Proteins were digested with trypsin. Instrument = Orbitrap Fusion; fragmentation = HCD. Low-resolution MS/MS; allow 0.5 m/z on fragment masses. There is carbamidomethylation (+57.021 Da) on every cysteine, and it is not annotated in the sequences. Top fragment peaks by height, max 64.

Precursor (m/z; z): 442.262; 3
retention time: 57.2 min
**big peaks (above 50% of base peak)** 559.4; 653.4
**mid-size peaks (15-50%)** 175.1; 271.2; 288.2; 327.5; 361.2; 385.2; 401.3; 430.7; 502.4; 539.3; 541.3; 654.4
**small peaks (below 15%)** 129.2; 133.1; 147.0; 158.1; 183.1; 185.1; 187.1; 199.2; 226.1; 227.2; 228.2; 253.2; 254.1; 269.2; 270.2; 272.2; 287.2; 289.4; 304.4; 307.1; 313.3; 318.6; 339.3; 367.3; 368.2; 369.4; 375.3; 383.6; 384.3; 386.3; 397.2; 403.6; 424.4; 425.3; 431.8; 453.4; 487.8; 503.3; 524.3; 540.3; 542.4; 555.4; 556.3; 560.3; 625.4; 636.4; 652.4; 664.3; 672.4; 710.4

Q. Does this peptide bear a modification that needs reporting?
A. No, none.

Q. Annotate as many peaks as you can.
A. 158.1 [y1-NH3], 175.1 [y1], 253.2 [b2-NH3], 270.2 [b2 or y2-H2O], 271.2 [y2-NH3 or y5-H2O^2], 288.2 [y2], 327.5 [b6^2], 385.2 [b3], 386.3 [b3 M+1], 401.3 [y3], 502.4 [y4], 503.3 [y4 M+1], 539.3 [b5], 540.3 [b5 M+1], 541.3 [y5-H2O], 559.4 [y5], 560.3 [y5 M+1], 653.4 [b6], 654.4 [b6 M+1], 672.4 [y6]

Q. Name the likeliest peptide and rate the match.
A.
  LRDPGNLGTILR (prob. 99%)

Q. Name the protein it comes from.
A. RNA methyltransferase (HKX05_06385, A0A7Y7QU49, Sphingomonas sanguinis), residues 126 to 137; number of other genes with the same peptide: 4.

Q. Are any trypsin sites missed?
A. Yes, 1: after R2.

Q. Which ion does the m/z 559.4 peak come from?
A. The ion observed at m/z 559.4 is y5. It represents the last 5 residues (GTILR), charge 1+.

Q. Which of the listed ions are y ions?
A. y1, y2, y3, y4, y5 and y6.